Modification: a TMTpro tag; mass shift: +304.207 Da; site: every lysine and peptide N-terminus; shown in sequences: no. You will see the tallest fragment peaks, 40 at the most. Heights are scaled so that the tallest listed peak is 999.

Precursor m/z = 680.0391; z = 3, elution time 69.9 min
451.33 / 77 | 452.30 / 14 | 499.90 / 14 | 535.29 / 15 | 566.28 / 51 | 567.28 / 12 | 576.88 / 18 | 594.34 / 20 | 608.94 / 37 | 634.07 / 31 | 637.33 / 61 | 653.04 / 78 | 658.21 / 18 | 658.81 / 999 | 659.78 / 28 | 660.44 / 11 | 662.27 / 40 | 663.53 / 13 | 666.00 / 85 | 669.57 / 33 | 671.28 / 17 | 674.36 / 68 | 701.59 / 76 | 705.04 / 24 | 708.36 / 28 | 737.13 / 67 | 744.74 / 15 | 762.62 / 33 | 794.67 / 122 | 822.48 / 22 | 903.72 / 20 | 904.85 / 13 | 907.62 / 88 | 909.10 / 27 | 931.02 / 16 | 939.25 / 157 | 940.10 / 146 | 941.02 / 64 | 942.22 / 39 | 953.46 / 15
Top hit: RYNIM(+15.99)AFNAADK
Match probability: 99%
Modified residues: oxidation on M5; Theoretical neutral mass: 2037.0963 Da; Intensity explained: 19%; Backbone bonds with an ion: 5 of 11; Organism: Mus musculus; Observed mass: 2037.095 Da
Fragment matches: 451.33 y1 | 452.30 y1 iso1 | 566.28 y2 | 567.28 y2 iso1 | 608.94 b7^2+ | 637.33 y3 | 666.00 b8^2+ | 708.36 y4 | 794.67 b11^2+ | 822.48 y5

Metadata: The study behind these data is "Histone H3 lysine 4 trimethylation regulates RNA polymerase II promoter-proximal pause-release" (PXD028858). Organism of origin: Mus musculus. The protease used was trypsin. The spectra come from Orbitrap Fusion Lumos, and fragmentation was by CID. Fragment masses are of low resolution, good to about 0.5 m/z.